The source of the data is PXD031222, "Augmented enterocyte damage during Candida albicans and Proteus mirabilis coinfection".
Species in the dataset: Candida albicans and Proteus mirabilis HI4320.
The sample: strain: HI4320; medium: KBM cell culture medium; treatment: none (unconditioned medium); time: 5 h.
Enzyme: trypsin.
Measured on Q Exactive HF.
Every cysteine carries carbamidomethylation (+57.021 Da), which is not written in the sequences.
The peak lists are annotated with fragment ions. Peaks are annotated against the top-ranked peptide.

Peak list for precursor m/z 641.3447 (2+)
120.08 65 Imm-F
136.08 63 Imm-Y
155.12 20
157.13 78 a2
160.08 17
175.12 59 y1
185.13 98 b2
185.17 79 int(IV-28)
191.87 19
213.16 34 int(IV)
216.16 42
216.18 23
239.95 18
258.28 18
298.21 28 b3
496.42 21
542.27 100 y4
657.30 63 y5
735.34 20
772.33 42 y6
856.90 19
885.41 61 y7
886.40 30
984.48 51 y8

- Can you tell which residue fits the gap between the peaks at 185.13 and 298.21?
  The gap equals 113.08 and corresponds to leucine or isoleucine (L/I), which has a residue mass of 113.08.

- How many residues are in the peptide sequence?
  Residues: 11.

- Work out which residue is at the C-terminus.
  R (arginine).

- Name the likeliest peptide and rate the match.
    LAIVIDDFGYR 0.99

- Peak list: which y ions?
  y1, y4, y5, y6, y7 and y8.

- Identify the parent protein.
  Exported polysaccharide deacetylase (PMI3179, B4F135, Proteus mirabilis), residues 33 to 43.